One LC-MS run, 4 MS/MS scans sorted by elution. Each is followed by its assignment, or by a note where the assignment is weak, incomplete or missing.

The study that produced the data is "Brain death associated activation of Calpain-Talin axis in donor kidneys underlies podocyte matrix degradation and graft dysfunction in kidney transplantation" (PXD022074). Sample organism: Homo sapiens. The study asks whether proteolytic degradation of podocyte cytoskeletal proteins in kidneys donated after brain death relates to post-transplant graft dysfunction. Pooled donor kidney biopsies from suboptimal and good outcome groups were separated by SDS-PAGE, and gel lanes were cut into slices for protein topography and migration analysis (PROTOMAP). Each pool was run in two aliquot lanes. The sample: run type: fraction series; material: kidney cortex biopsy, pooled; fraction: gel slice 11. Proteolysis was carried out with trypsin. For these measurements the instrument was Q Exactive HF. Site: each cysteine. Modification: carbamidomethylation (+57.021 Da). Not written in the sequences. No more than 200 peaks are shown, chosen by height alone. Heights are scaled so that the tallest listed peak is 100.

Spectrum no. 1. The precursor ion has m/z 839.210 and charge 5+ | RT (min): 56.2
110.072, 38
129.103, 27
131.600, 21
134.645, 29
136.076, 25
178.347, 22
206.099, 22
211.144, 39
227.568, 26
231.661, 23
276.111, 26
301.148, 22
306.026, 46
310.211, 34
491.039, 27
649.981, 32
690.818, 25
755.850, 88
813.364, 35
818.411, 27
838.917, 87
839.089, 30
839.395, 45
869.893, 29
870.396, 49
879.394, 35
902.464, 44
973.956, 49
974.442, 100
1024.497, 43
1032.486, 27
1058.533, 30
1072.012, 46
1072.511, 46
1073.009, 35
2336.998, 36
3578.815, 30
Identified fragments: 902.464 y9 | 755.850 y14(2+) | 813.364 y15(2+) | 869.893 y16(2+) | 1024.497 y19(2+) | 973.956 b17(2+) | 1072.012 b19(2+) | 310.211 internal-VPL | 110.072 imm. H | 870.396 y16(2+) isotope | 1072.511 b19(2+) isotope | 1073.009 b19(2+) 2nd isotope
Ranking: {"NCLNLKDADSTEFRPNAPVPLVIDMPEHNPGNLGGTMR as its M+2 isotope": "55%"}

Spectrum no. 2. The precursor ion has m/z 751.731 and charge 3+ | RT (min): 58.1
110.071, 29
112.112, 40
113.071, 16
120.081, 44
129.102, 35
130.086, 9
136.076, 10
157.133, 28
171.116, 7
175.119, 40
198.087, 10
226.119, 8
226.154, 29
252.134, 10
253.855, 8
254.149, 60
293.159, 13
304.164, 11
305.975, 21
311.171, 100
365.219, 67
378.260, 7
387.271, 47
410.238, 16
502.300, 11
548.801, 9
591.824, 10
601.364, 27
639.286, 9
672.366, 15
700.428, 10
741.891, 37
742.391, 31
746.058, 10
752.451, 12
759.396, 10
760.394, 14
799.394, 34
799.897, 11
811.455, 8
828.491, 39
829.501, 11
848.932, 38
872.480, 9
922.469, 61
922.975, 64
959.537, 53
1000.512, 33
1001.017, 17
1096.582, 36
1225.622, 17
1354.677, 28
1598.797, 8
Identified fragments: 175.119 y1 | 387.271 y3 | 502.300 y4 | 601.364 y5 | 700.428 y6 | 828.491 y7 | 959.537 y8 | 1096.582 y9 | 548.801 y9(2+) | 1225.622 y10 | 1354.677 y11 | 741.891 y12(2+) | 799.394 y13(2+) | 848.932 y14(2+) | 922.469 y15(2+) | 1000.512 y17(2+) | 254.149 b2 | 311.171 b3 | 410.238 b4 | 811.455 y7-17 | 293.159 b3-18 | 112.112 a1 | 226.154 a2 | 746.058 p-17(3+) | 304.164 internal-GVF | 110.071 imm. H | 120.081 imm. F | 742.391 y12(2+) isotope | 799.897 y13(2+) isotope | 829.501 y7 isotope | 922.975 y15(2+) isotope | 1001.017 y17(2+) isotope
Ranking: {"(+26)-INGVFVDKEEHMQVVDLVR": "85%"}

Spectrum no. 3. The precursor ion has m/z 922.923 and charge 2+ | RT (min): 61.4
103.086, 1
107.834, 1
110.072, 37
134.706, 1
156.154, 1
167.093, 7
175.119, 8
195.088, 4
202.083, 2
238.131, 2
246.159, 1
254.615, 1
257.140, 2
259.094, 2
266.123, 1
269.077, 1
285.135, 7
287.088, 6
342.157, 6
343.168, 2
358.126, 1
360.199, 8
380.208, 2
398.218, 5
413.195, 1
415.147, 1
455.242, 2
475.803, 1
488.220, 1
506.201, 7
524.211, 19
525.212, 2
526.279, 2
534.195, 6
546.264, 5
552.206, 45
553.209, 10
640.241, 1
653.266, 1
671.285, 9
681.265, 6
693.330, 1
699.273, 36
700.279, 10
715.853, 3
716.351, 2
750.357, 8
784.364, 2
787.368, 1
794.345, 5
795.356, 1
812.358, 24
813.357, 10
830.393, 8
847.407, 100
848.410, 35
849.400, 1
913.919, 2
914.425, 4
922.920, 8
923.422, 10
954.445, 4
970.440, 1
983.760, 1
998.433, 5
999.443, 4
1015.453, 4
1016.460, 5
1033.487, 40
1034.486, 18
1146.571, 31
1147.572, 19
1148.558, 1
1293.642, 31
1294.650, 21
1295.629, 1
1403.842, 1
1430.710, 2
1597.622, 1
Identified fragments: 175.119 y1 | 246.159 y2 | 360.199 y3 | 546.264 y5 | 693.330 y6 | 750.357 y7 | 847.407 y8 | 1033.487 y9 | 1146.571 y10 | 1293.642 y11 | 1430.710 y12 | 715.853 y12(2+) | 287.088 b2 | 358.126 b3 | 415.147 b4 | 552.206 b5 | 699.273 b6 | 812.358 b7 | 998.433 b8 | 1016.460 y9-17 | 269.077 b2-18 | 534.195 b5-18 | 681.265 b6-18 | 794.345 b7-18 | 259.094 a2 | 524.211 a5 | 784.364 a7 | 970.440 a8 | 913.919 p-18(2+) | 922.920 p(2+) | 167.093 internal-GH-28 | 195.088 internal-GH | 257.140 internal-HF-28 | 266.123 internal-AGH | 285.135 internal-HF | 342.157 internal-GHF | 398.218 internal-HFL | 413.195 internal-AGHF | 455.242 internal-GHFL | 110.072 imm. H | 525.212 a5 isotope | 553.209 b5 isotope | 700.279 b6 isotope | 716.351 y12(2+) isotope | 795.356 b7-18 isotope | 813.357 b7 isotope | 848.410 y8 isotope | 914.425 p-18(2+) isotope | 923.422 p(2+) isotope | 999.443 b8 isotope | 1034.486 y9 isotope | 1147.572 y10 isotope | 1294.650 y11 isotope
Ranking: {"(ac)-DEAGHFLWPGFGENAR": "85%"}

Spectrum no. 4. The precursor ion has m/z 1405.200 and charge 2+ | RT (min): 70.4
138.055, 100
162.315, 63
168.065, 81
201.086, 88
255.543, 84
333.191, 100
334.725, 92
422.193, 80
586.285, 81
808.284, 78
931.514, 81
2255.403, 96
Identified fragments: 333.191 y2 | 931.514 y7 | 201.086 b2 | 586.285 b6
Ranking: {"AEISNAIDQYVTGTIGEDEDLIKWK as its M+1 isotope": "55%"}